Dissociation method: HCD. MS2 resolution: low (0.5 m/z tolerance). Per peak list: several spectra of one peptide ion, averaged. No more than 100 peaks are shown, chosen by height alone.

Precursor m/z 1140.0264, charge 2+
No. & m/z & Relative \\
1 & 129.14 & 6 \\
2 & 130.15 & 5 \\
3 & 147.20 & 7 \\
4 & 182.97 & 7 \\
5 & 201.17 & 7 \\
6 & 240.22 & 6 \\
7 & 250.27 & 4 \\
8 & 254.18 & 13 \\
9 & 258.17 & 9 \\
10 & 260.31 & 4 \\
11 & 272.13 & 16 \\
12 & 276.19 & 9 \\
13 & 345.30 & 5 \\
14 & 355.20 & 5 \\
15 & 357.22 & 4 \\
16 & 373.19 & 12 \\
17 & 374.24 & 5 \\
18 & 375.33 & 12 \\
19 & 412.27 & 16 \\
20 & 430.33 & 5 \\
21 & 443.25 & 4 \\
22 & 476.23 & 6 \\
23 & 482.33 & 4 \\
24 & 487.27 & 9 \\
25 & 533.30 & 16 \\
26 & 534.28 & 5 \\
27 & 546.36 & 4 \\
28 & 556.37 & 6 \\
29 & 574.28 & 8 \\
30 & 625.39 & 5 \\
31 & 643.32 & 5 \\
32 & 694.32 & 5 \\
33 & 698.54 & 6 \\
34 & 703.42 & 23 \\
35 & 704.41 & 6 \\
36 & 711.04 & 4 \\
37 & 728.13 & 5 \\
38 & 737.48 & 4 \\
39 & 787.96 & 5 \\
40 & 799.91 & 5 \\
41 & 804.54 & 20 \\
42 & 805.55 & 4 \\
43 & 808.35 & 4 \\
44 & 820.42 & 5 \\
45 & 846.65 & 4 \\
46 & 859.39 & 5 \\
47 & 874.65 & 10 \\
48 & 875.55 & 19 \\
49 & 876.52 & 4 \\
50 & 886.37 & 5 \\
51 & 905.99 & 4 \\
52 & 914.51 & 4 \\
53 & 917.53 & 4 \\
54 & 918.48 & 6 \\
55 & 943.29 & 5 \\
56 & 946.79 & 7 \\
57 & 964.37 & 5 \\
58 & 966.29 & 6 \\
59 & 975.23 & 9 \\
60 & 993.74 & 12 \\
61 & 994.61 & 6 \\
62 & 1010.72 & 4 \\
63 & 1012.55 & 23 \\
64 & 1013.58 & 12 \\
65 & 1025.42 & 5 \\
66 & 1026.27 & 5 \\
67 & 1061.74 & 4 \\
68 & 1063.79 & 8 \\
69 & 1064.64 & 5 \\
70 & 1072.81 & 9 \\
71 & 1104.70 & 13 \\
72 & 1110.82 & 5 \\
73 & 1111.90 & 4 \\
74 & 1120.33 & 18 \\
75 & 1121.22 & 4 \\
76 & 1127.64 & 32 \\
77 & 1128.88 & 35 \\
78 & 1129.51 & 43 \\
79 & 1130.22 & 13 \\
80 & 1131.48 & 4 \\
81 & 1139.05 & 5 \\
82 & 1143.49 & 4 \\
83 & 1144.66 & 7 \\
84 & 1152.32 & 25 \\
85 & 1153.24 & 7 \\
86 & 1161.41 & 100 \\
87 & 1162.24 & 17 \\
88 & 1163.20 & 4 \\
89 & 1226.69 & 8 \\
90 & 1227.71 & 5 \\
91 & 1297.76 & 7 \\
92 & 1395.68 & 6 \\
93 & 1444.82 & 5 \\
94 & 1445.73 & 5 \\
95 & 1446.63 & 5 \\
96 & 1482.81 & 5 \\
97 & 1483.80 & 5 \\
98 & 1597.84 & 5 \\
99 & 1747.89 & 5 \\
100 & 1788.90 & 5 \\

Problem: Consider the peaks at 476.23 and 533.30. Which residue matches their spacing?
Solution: The distance between the peaks is 57.07, which fits the residue mass of glycine (G), 57.02.

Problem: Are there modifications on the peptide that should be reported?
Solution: Modified: yes (oxidation on M11).

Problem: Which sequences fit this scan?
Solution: ASATGGSSSEM[Oxidation]AVDHATGLGTVEK
Est. probability: 0.99

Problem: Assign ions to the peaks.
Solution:
- y1-H2O, 129.14
- y1, 147.20
- y2-H2O, 258.17
- y2, 276.19
- y3-H2O, 357.22
- y3, 375.33
- y4, 476.23
- y5, 533.30
- y5 isotope, 534.28
- y7, 703.42
- y7 isotope, 704.41
- y8, 804.54
- y8 isotope, 805.55
- y17 2+, 874.65
- y9, 875.55
- y9 isotope, 876.52
- b11-H2O, 964.37
- y20 2+, 975.23
- y10, 1012.55
- y10 isotope, 1013.58
- y23 2+, 1104.70
- y11, 1127.64
- y12, 1226.69
- y12 isotope, 1227.71
- y13, 1297.76
- y14, 1444.82
- y14 isotope, 1445.73
- y17, 1747.89

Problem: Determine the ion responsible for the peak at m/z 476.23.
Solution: Peak m/z 476.23 -> y4: the last 4 residues (TVEK), charge 1+.

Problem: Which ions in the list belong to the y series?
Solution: y1, y2, y3, y4, y5, y7, y8, y9, y10, y11, y12, y13, y14, y17, y20 and y23.